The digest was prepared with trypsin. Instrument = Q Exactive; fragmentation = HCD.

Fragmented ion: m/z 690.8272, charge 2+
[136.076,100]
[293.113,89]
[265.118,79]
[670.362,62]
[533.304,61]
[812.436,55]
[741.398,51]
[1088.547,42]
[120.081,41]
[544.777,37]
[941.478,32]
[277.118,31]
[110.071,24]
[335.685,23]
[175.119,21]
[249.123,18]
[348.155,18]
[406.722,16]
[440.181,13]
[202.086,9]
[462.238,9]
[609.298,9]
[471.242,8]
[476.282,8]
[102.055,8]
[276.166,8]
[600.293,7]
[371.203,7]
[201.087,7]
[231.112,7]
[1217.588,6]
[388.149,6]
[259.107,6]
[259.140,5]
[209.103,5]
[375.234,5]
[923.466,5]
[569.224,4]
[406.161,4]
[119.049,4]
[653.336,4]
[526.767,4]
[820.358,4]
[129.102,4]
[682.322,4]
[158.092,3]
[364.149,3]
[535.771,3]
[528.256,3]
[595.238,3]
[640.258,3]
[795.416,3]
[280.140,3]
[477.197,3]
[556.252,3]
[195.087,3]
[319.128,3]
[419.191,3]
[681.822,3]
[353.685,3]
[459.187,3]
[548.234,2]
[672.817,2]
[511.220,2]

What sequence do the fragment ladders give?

The precursor at m/z 690.8272, charge 2+, has a neutral mass of 1379.640 Da.

y ladder as read from the C-terminus, with water plus a proton (19.018) as the base:
y1 175.119: +156.101 = R
y2 276.166: +101.047 = T
y3 375.234: +99.068 = V
y4 476.282: +101.048 = T
y5 533.304: +57.022 = G
y6 670.362: +137.058 = H
y7 741.398: +71.036 = A
y8 812.436: +71.038 = A
y9 941.478: +129.042 = E
y10 1088.547: +147.069 = F
y11 1217.588: +129.041 = E
MH+ exceeds the last y ion by 163.06, corresponding to Y

b-ion ladder, read starting at the N-terminus, from a single proton (1.007):
b2 293.113: +292.106 = a gap that could be E + Y
b3 440.181: +147.068 = F
b4 569.224: +129.043 = E
b5 640.258: +71.034 = A

Match: YEFEAAHGTVTR, calculated mass 1379.647 Da.

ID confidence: 99%
Matched peaks:
immonium E: 102.055
immonium H: 110.071
immonium F: 120.081
immonium Y: 136.076
y1-NH3: 158.092
y1: 175.119
internal HG: 195.087
internal EA: 201.087
internal AH: 209.103
internal EF-CO: 249.123
internal EF-H2O: 259.107
y2-NH3: 259.140
a2: 265.118
y2: 276.166
internal EF: 277.118
internal AAH: 280.140
b2: 293.113
y6++: 335.685
internal FEA: 348.155
y7++: 371.203
y3: 375.234
internal EFE-H2O: 388.149
internal EFE: 406.161
y8++: 406.722
internal FEAA: 419.191
b3: 440.181
y9-H2O++: 462.238
y9++: 471.242
y4: 476.282
internal EFEA: 477.197
y5: 533.304
y10-H2O++: 535.771
y10++: 544.777
b4: 569.224
y11-H2O++: 600.293
y11++: 609.298
b5: 640.258
y6-NH3: 653.336
y6: 670.362
precursor-H2O++: 681.822
precursor-NH3++: 682.322
y7: 741.398
y8-NH3: 795.416
y8: 812.436
y9-H2O: 923.466
y9: 941.478
y10: 1088.547
y11: 1217.588